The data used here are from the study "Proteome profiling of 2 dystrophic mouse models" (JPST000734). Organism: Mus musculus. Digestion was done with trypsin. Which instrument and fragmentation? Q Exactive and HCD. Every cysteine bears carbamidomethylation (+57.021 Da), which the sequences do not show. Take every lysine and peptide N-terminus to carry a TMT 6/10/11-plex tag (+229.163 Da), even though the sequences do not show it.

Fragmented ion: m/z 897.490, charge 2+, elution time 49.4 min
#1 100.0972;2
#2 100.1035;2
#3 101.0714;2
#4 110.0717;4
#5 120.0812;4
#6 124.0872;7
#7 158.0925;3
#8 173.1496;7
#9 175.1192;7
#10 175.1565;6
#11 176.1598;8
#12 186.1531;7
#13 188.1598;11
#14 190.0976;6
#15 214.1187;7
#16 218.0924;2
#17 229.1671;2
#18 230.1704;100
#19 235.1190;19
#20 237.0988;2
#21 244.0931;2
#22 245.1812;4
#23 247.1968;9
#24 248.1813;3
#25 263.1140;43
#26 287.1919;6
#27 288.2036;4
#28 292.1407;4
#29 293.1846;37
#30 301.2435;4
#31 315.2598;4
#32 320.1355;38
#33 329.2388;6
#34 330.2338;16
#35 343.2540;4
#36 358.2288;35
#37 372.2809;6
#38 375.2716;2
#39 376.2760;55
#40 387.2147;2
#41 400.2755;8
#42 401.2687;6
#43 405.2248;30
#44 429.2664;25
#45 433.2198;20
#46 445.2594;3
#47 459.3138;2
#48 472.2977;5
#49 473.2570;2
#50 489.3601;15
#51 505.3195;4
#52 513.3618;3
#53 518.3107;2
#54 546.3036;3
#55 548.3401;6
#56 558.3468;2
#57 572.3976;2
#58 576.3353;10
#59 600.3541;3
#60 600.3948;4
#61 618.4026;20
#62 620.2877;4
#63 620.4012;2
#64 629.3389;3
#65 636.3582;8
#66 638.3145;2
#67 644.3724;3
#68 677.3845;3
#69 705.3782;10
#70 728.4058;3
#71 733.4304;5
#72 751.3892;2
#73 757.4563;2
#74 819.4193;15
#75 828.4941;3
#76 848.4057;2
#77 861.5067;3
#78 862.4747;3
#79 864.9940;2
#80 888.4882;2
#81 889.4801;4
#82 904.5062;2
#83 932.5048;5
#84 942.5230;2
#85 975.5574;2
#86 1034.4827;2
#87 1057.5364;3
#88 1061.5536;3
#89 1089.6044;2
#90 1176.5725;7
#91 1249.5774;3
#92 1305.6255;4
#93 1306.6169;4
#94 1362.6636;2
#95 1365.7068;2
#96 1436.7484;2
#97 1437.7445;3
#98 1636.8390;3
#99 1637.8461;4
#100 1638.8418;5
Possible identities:
#1 QAFENIEDEIK (confidence 99%)
Cleavages seen: 10 of 10
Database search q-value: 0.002
Taxon: Mus musculus
Residues whose order the peaks leave open: none
Peak annotations: 101.07 is immonium Q; 120.08 is immonium F; 230.17 is whole tag; 330.23 is a1; 358.23 is b1; 376.28 is y1; 401.27 is a2; 429.27 is b2; 489.36 is y2; 548.34 is a3; 576.34 is b3; 600.39 is y3-H2O; 618.40 is y3; 677.38 is a4; 705.38 is b4; 733.43 is y4; 819.42 is b5; 862.47 is y5; 888.49 is prec-H2O^2; 904.51 is a6; 932.50 is b6; 975.56 is y6; 1061.55 is b7; 1089.60 is y7; 1176.57 is b8; 1305.63 is b9; 1365.71 is y9; 1436.75 is y10; 1437.74 is y10+i